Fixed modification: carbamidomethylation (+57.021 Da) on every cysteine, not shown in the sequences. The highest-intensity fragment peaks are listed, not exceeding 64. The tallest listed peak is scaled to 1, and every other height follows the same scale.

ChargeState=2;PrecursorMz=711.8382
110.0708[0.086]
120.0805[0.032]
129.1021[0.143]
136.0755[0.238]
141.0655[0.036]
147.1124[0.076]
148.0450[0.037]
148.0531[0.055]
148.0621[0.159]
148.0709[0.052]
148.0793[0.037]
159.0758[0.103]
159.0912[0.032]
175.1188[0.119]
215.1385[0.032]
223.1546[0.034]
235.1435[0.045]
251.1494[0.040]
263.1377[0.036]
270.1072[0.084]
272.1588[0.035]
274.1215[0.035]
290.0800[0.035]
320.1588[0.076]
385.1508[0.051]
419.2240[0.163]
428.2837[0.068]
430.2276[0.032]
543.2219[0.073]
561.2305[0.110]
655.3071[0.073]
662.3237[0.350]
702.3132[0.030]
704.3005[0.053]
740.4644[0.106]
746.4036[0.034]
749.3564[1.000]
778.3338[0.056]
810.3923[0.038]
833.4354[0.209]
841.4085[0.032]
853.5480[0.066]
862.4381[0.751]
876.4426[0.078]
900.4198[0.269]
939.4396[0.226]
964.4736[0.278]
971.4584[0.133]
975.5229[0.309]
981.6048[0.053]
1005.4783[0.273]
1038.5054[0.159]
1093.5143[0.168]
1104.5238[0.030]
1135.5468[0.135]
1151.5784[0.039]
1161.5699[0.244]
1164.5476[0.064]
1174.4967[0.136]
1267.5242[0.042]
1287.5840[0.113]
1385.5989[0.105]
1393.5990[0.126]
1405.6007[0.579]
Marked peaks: 129.10 -> y(1)-18; 141.07 -> b(2)-18; 147.11 -> y(1); 159.08 -> b(2); 159.09 -> imm(W); 270.11 -> b(3)-18; 419.22 -> y(4); 543.22 -> b(5)-18; 561.23 -> b(5); 662.32 -> y(6); 749.36 -> y(7); 862.44 -> y(8); 975.52 -> y(9); 1135.55 -> y(10)
Match: GTECLISGWGNTK (almost certain, 99%)
Modifications: only the fixed ones
Theoretical neutral mass: 1421.6609 Da
Explained intensity: 40%
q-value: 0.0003
Protein: Trypsin (P00761)
Position in protein: 121-133
Species: Sus scrofa
Order not shown by the fragments: G1-T2, G8-W9, G10-T12

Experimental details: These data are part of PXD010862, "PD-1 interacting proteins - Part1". Sample origin: Mus musculus. Conditions of this sample: material: CD4+ effector T cells; extract: Strep-Tactin affinity purification of PD-1 complexes. The digest was prepared with trypsin. The instrument in this experiment was Orbitrap Fusion Lumos. Charge deconvolution was applied to those fragments whose charge was readable.